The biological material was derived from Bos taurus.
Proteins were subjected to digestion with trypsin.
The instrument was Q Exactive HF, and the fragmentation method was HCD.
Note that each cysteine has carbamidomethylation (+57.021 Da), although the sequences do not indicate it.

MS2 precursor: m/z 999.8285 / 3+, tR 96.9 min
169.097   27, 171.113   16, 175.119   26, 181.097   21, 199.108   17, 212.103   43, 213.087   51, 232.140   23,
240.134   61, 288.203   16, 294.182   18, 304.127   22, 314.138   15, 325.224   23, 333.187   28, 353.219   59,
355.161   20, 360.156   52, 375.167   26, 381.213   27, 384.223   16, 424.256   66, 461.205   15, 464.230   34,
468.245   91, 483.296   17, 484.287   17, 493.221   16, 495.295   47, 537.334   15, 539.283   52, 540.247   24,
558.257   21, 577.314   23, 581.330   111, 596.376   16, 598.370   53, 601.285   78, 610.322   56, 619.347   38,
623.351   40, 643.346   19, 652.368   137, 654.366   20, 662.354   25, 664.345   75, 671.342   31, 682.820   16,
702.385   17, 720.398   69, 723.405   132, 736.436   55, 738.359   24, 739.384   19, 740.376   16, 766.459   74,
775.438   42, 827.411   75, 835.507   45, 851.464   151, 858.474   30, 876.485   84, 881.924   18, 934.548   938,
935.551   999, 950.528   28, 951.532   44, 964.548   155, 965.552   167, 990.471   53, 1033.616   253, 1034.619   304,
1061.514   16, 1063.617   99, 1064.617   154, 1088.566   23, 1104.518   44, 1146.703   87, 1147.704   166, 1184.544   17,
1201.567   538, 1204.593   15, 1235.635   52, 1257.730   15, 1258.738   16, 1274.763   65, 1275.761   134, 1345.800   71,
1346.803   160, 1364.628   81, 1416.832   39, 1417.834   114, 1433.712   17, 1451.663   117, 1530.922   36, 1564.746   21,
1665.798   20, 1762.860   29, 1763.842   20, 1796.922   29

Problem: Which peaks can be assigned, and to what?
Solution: {"175.119": "y1", "232.140": "y2", "333.187": "y3", "464.230": "y4", "577.314": "y5", "664.345": "y6", "827.411": "y7", "990.471": "y8", "1104.518": "y9", "1201.567": "y10", "601.285": "y10++", "1364.628": "y11", "682.820": "y11++", "1451.663": "y12", "1564.746": "y13", "1665.798": "y14", "1762.860": "y15", "881.924": "y15++", "1061.514": "y18++", "662.354": "b6", "775.438": "b7", "876.485": "b8", "1088.566": "b10", "1235.635": "b11", "1796.922": "b16", "1184.544": "y10-NH3", "858.474": "b8-H2O", "314.138": "int. TPD", "360.156": "int. PDF", "375.167": "int. YPN", "461.205": "int. TPDF", "558.257": "int. PDFPT", "671.342": "int. PDFPTL"}

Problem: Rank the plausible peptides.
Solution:
1) GVKVDYLTPDFPTLSYPNYYSLMTGR (0.99)
Probable second peptide in the scan: LDPAALAAQLVPAPAPAAALR/2 at m/z 999.08, with y2 288.203, b5 468.245, b6 581.330, y6 598.370, b7 652.368, b8 723.405, y8 766.459, b9 851.464, y10 934.548, b10 964.548, y11 1033.616, b11 1063.617, y12 1146.703, y13 1274.763, y14 1345.800, y15 1416.832